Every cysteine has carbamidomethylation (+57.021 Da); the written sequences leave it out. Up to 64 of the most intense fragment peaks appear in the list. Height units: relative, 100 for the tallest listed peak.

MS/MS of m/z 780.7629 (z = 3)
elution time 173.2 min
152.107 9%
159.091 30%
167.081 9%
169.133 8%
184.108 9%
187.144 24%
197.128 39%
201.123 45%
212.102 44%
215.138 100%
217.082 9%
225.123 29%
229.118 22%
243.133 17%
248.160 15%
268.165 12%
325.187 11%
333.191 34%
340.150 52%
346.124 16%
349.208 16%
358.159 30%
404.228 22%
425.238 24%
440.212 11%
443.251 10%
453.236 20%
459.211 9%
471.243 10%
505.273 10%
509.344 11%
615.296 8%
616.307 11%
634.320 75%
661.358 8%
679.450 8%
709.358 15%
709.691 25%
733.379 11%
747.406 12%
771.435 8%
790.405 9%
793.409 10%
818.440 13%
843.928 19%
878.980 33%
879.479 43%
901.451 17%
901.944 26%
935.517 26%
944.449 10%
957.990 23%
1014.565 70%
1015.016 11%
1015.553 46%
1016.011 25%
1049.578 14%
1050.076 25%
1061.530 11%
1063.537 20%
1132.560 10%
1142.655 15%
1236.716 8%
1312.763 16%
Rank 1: EIDILSEEVGLKPVALPGMTTK
Chance of being right: 0.99
Mods: none; Calculated monoisotopic mass: 2339.2658 Da; Precursor error: +0.5 ppm; Intensity explained: 59%; Bond coverage: 12 of 21; From protein: Ribosomal large subunit pseudouridine synthase B (rluB, Q9HZ55); Organism: Pseudomonas aeruginosa
Assigned peaks: 215.138 [a2+] | 634.320 [y6+] | 1014.565 [y10+] | 340.150 [b3-H2O+] | 201.123 [internal LS] | 879.479 [y17++ isotope] | 197.128 [internal PV] | 878.980 [y17++] | 358.159 [b3+] | 225.123 [b2-H2O+] | 935.517 [y18++] | 1050.076 [y20++ isotope] | 229.118 [internal ID] | 453.236 [b4-H2O+] | 243.133 [b2+] | 349.208 [y3+] | 346.124 [internal SEE] | 1312.763 [y13+] | 1142.655 [y11+] | 248.160 [y2+] | 1049.578 [y20++] | 818.440 [y8+] | 747.406 [y7+] | 268.165 [internal PVA] | 616.307 [y6-H2O+] | 443.251 [a4+] | 471.243 [b4+] | 217.082 [internal SE] | 459.211 [internal LSEE] | 169.133 [internal PV-CO]

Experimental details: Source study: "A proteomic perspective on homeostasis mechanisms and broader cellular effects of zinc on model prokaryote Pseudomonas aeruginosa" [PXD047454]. Organism: Pseudomonas aeruginosa PAO1. The sample: material: cells; medium: M9 minimal medium; time: 16 h (mid-log phase). Protease: trypsin. For these measurements the instrument was Q Exactive.